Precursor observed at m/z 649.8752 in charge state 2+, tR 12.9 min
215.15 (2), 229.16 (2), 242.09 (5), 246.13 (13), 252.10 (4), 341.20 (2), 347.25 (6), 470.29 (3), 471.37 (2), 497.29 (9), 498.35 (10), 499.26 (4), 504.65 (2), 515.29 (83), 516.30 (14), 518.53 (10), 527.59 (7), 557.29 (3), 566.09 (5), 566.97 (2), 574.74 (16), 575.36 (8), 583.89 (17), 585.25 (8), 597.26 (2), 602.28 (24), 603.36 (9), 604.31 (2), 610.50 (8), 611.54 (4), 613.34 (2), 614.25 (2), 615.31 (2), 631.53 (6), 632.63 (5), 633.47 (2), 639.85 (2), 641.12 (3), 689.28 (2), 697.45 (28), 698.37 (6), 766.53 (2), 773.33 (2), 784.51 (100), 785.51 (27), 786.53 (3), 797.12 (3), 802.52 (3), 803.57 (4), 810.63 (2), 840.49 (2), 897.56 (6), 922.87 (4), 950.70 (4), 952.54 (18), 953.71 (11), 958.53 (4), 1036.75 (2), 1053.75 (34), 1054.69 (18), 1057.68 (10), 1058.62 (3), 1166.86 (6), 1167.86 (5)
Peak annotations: no ion series assigned
Candidates, best first: no peptide assigned
Observed mass: 1297.736 Da

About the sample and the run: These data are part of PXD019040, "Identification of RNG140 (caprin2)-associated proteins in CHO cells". In terms of species, the sample is from Rattus norvegicus. Conditions of this sample: strain: CHO; material: cells; genotype: stable expression of RNG140-GFP; treatment: anti-GFP immunoprecipitation; extract: immunoprecipitate, in-gel trypsin digest. For digestion, trypsin was used. Measurements were performed with LTQ Orbitrap Elite as the instrument. Low-resolution MS/MS; allow 0.5 m/z on fragment masses.